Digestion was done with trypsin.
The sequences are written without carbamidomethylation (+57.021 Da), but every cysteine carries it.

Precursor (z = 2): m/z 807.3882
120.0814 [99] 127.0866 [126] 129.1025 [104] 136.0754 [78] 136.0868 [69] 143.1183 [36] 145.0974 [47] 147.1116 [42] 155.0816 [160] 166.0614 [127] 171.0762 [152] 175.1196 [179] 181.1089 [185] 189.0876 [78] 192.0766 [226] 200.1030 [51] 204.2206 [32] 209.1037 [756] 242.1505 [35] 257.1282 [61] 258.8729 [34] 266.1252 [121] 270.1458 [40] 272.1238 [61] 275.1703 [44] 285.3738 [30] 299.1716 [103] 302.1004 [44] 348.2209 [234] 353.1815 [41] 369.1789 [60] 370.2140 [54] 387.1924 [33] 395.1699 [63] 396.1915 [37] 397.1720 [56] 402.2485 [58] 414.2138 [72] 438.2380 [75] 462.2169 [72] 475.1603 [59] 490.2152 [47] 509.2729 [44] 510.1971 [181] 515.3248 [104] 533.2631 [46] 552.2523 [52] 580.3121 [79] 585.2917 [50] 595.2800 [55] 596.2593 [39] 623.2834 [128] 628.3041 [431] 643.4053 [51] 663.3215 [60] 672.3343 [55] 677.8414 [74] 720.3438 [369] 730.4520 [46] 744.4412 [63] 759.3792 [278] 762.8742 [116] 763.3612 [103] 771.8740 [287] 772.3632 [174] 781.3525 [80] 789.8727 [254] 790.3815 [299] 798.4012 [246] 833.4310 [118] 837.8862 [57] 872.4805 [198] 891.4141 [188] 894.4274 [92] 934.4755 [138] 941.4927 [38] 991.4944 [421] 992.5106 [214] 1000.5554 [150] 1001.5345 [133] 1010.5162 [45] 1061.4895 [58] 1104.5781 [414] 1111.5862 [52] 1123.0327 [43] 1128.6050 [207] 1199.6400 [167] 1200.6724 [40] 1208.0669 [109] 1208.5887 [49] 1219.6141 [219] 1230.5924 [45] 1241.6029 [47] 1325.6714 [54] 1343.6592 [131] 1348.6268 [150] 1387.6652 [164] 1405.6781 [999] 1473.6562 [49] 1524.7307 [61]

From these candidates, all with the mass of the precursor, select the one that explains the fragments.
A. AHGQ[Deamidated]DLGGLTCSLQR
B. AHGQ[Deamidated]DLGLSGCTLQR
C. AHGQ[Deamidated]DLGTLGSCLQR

AHGQ[Deamidated]DLGTLGSCLQR, labeled C. b and y ions matched: 15 for A, 14 for B and 18 for C.

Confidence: 99%
What each peak is: y1 175.12, a2 181.11, b2 209.10, int LQ 242.15, b3 266.13, int GQ[Deamidated]D 302.10, b4 395.17, b5 510.20, b6 623.28, y5 663.32, y6 720.34, y14-H2O(2+) 762.87, y14-NH3(2+) 763.36, y14(2+) 771.87, b8 781.35, y7 833.43, b9 894.43, y8 934.48, y9 991.49, y10 1104.58, y11 1219.61, y12 1348.63, y13-H2O 1387.67, y13 1405.68, y14-H2O 1524.73